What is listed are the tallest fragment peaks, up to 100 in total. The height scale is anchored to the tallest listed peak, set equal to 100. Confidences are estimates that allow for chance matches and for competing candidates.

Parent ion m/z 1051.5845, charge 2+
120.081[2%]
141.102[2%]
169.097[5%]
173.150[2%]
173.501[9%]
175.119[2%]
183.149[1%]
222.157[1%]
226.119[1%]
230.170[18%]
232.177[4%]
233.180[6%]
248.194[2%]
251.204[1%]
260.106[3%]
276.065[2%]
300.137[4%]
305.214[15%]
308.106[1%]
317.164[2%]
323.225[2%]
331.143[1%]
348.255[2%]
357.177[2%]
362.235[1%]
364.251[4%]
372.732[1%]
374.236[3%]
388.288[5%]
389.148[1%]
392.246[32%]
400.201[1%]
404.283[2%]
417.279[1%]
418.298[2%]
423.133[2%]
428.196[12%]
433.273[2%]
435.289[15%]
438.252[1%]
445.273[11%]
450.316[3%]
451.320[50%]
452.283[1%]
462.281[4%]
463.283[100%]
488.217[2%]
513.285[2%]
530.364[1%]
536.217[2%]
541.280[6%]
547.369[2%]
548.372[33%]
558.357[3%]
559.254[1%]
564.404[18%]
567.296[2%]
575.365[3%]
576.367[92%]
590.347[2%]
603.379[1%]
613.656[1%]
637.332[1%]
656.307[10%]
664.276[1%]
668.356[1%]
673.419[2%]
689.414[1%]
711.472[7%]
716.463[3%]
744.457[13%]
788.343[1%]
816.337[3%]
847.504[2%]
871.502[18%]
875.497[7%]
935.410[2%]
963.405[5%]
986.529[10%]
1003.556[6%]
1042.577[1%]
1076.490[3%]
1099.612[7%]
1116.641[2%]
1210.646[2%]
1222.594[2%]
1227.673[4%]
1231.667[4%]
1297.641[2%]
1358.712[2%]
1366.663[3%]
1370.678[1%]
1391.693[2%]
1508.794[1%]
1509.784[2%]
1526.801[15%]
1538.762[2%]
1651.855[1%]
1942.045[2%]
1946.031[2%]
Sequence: (tmtpro)-SAIPAMQLDC(cam)FIK(tmtpro) 99%
Modified residues: a TMTpro tag on the N-terminus, carbamidomethylation on C10 and a TMTpro tag on K13; Formula: C82[13C]14H158N18[15N]4O25S2; Protein: Peflin (Pef1, Q641Z8); Order taken from the database: none
Identified fragments: immonium F = 120.08; int(PA-CO) = 141.10; int(PA) = 169.10; int(MQ) = 260.11; int(DC(cam)) = 276.07; int(PAM) = 300.14; cleaved tag = 305.21; int(C(cam)F) = 308.11; int(AMQ) = 331.14; int(QLD) = 357.18; a1 = 364.25; int(LDC(cam)) = 389.15; b1 = 392.25; int(DC(cam)F) = 423.13; int(PAMQ) = 428.20; a2 = 435.29; b2-H2O = 445.27; y1 = 451.32; b2 = 463.28; int(MQLD) = 488.22; int(LDC(cam)F) = 536.22; int(PAMQL) = 541.28; a3 = 548.37; b3-H2O = 558.36; y2 = 564.40; b3 = 576.37; int(PAMQLD) = 656.31; b4 = 673.42; y3 = 711.47; a5 = 716.46; b5 = 744.46; a6 = 847.50; y4 = 871.50; b6 = 875.50; y5 = 986.53; b7 = 1003.56; p-H2O(2+) = 1042.58; y6 = 1099.61; b8 = 1116.64; y7-NH3 = 1210.65; y7 = 1227.67; b9 = 1231.67; y8 = 1358.71; b10 = 1391.69; y10-H2O = 1508.79; y10-NH3 = 1509.78; y10 = 1526.80; b11 = 1538.76; b12 = 1651.86

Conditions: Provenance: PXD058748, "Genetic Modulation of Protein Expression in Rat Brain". Sample source (organism): Rattus norvegicus. Sample details: material: whole brain. The proteins had been digested by trypsin. Mass spectrometer: Orbitrap Fusion. Fragmentation method: HCD.